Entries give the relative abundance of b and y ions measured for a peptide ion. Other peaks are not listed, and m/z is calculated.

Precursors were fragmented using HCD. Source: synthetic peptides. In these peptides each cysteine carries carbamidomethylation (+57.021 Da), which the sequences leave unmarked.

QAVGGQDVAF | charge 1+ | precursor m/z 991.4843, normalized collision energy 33
1) 200.103=70 b2
2) 237.123=27 y2
3) 299.171=100 b3
4) 356.193=17 b4
5) 413.214=68 b5
6) 541.273=24 b6
7) 656.300=74 b7
8) 755.368=42 b8
9) 826.405=21 b9

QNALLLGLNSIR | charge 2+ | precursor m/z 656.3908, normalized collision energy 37
1) 175.119=22 y1
2) 243.109=31 b2
3) 288.203=6 y2
4) 314.146=42 b3
5) 375.235=6 y3
6) 427.230=9 b4
7) 489.278=12 y4
8) 540.314=2 b5
9) 602.362=10 y5
10) 659.383=100 y6
11) 772.468=96 y7
12) 885.552=75 y8
13) 998.636=32 y9
14) 1069.673=28 y10
15) 1183.716=6 y11

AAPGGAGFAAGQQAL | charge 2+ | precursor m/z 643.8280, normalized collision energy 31
1) 132.102=54 y1
2) 143.081=15 b2
3) 203.139=79 y2
4) 240.134=4 b3
5) 297.156=7 b4
6) 331.198=27 y3
7) 354.177=20 b5
8) 425.214=28 b6
9) 482.236=21 b7
10) 516.278=9 y5
11) 587.315=13 y6
12) 629.304=100 b8
13) 658.352=11 y7
14) 700.341=36 b9
15) 771.378=36 b10
16) 828.400=12 b11
17) 862.442=2 y9
18) 956.458=23 b12
19) 990.500=2 y11
20) 1084.517=13 b13
21) 1144.575=2 y13
22) 1155.554=5 b14

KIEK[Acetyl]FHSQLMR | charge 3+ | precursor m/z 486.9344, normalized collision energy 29
1) 175.119=17 y1
2) 242.186=5 b2
3) 306.159=6 y2
4) 371.229=2 b3
5) 386.200=12 y6++
6) 413.235=21 b6++
7) 419.243=9 y3
8) 456.751=2 b7++
9) 459.734=10 y7++
10) 520.780=4 b8++
11) 541.334=3 b4
12) 544.787=30 y8++
13) 547.302=18 y4
14) 577.322=2 b9++
15) 609.308=79 y9++
16) 634.334=60 y5
17) 665.850=100 y10++
18) 688.403=7 b5
19) 771.393=28 y6
20) 918.461=25 y7
21) 1088.567=5 y8

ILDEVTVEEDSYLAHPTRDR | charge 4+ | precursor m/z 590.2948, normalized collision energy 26
1) 175.119=6 y1
2) 227.175=16 b2
3) 322.677=2 y5++
4) 342.202=6 b3
5) 376.868=2 y9+++
6) 391.207=4 y6++
7) 405.879=3 y10+++
8) 426.725=11 y7++
9) 444.221=3 y11+++
10) 471.245=8 b4
11) 483.267=17 y8++
12) 487.236=1 y12+++
13) 530.250=3 y13+++
14) 563.273=6 y14+++
15) 564.799=18 y9++
16) 570.313=8 b5
17) 596.955=3 y15+++
18) 608.315=31 y10++
19) 629.978=3 y16+++
20) 665.829=48 y11++
21) 671.361=11 b6
22) 711.335=2 y18+++
23) 730.350=64 y12++
24) 749.029=2 y19+++
25) 770.429=4 b7
26) 794.871=100 y13++
27) 844.405=33 y14++
28) 894.929=53 y15++
29) 899.472=2 b8
30) 944.463=13 y16++
31) 1008.985=3 y17++
32) 1066.498=2 y18++

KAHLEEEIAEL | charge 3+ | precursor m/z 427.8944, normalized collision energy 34
1) 132.102=100 y1
2) 200.139=2 b2
3) 261.145=2 y2
4) 290.166=2 b5++
5) 332.182=2 y3
6) 337.198=7 b3
7) 354.687=10 b6++
8) 419.209=60 b7++
9) 450.282=8 b4
10) 475.751=19 b8++
11) 511.269=3 b9++
12) 579.325=8 b5
13) 708.367=11 b6
14) 837.410=66 b7
15) 950.494=14 b8
16) 1021.531=9 b9

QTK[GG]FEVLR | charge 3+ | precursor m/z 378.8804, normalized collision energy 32
1) 175.119=65 y1
2) 194.139=3 y3++
3) 230.114=3 b2
4) 288.203=80 y2
5) 387.271=100 y3
6) 453.264=1 y6++
7) 472.251=2 b3
8) 516.314=71 y4
9) 663.382=46 y5
10) 905.520=1 y6

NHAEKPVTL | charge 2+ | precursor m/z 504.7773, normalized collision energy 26
1) 132.102=6 y1
2) 233.150=54 y2
3) 252.109=100 b2
4) 323.146=23 b3
5) 332.218=1 y3
6) 339.172=4 b6++
7) 388.706=31 b7++
8) 429.271=31 y4
9) 439.230=48 b8++
10) 447.756=50 y8++
11) 452.189=16 b4
12) 557.366=9 y5
13) 580.284=12 b5
14) 677.337=2 b6
15) 686.408=23 y6
16) 757.445=92 y7
17) 776.405=39 b7
18) 877.453=4 b8

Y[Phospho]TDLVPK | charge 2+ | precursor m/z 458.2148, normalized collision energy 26
1) 147.113=9 y1
2) 244.166=100 y2
3) 343.234=17 y3
4) 345.085=27 b2
5) 456.318=4 y4
6) 460.112=21 b3
7) 571.345=26 y5
8) 573.196=14 b4
9) 672.264=5 b5
10) 672.393=10 y6

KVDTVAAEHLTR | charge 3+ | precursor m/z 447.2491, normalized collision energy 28
1) 175.119=11 y1
2) 228.171=5 b2
3) 263.658=47 y4++
4) 276.167=21 y2
5) 328.180=5 y5++
6) 343.198=11 b3
7) 363.698=16 y6++
8) 389.251=47 y3
9) 399.217=32 y7++
10) 444.245=5 b4
11) 448.751=32 y8++
12) 476.248=16 b9++
13) 499.275=26 y9++
14) 526.310=47 y4
15) 543.314=11 b5
16) 556.788=100 y10++
17) 606.323=63 y11++
18) 614.351=11 b6
19) 655.352=26 y5
20) 685.388=11 b7
21) 726.389=32 y6
22) 797.426=47 y7
23) 814.430=11 b8
24) 896.495=11 y8

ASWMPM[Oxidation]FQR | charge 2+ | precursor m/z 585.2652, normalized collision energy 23
1) 159.076=2 b2
2) 175.119=3 y1
3) 303.178=1 y2
4) 345.156=25 b3
5) 347.671=10 y5++
6) 413.191=6 y6++
7) 450.246=2 y3
8) 476.196=8 b4
9) 506.231=17 y7++
10) 549.747=3 y8++
11) 597.281=1 y4
12) 694.334=100 y5
13) 825.375=21 y6
14) 995.411=1 b8
15) 1011.454=6 y7

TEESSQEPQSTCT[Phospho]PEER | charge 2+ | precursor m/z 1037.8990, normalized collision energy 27
1) 175.119=3 y1
2) 231.098=6 b2
3) 304.162=4 y2
4) 360.140=7 b3
5) 447.172=6 b4
6) 530.257=32 y4
7) 642.750=5 y10++
8) 662.263=9 b6
9) 707.271=2 y11++
10) 711.271=3 y5
11) 791.305=39 b7
12) 814.817=3 y13++
13) 858.333=5 y14++
14) 871.302=8 y6
15) 922.854=5 y15++
16) 972.349=12 y7
17) 1016.417=6 b9
18) 1059.381=19 y8
19) 1103.449=4 b10
20) 1204.496=5 b11
21) 1284.493=100 y10
22) 1364.527=2 b12
23) 1413.535=8 y11

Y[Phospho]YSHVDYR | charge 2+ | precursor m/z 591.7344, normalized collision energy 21
1) 175.119=14 y1
2) 338.182=100 y2
3) 345.172=4 y5++
4) 388.688=12 y6++
5) 453.209=8 y3
6) 470.220=2 y7++
7) 552.278=7 y4
8) 631.191=5 b4
9) 689.337=5 y5
10) 730.260=7 b5
11) 776.369=10 y6
12) 845.287=100 b6
13) 1008.350=6 b7

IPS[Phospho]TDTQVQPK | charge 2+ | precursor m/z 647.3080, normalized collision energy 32
1) 147.113=25 y1
2) 211.144=16 b2
3) 244.166=96 y2
4) 372.224=17 y3
5) 378.142=4 b3
6) 471.293=16 y4
7) 590.766=100 y10++
8) 594.217=8 b5
9) 599.351=10 y5
10) 700.399=22 y6
11) 815.426=16 y7
12) 823.323=4 b7
13) 916.473=18 y8
14) 922.392=6 b8
15) 1050.450=6 b9
16) 1083.472=22 y9